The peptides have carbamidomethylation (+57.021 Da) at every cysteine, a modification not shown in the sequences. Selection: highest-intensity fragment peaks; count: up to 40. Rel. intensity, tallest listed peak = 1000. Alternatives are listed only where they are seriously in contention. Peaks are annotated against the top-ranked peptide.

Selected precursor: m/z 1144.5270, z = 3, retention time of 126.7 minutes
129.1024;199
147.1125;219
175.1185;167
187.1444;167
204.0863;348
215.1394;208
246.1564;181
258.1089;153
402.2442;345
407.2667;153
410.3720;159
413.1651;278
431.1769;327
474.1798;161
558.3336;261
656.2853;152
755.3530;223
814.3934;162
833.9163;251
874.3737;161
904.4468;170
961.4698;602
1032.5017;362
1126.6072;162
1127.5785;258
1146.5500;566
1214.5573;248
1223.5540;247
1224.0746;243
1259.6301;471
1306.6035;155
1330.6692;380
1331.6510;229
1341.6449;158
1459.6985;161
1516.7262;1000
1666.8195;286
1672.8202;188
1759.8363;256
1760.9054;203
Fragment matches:
129.1024	y1-H2O
147.1125	y1
187.1444	a2
215.1394	b2
407.2667	y3
474.1798	int. TDQE
814.3934	y6
833.9163	y14 2+
874.3737	b8
1214.5573	y21-NH3 2+
1306.6035	y23-NH3 2+
1341.6449	y11
1666.8195	y14
Peptide matches:
#1 LTDQETDAIMQDTDTSPDLDGNLKYEDFIK	weak
Probable co-eluting peptide: VDDTVSGVGEALNAGCWGVGVAR, charge 2, m/z 1145.05; its peaks: y1 175.1185, y2 246.1564, y4 402.2442, b4 431.1769, y6 558.3336, y8 904.4468, y10 1032.5017, y12 1259.6301, y13 1330.6692, y14 1459.6985, y15 1516.7262, y17 1672.8202, y18 1759.8363

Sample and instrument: The sample derives from Dreissena rostriformis bugensis. Conditions of this sample: material: digestive gland. enzyme=trypsin. For these measurements the instrument was Q Exactive HF-X.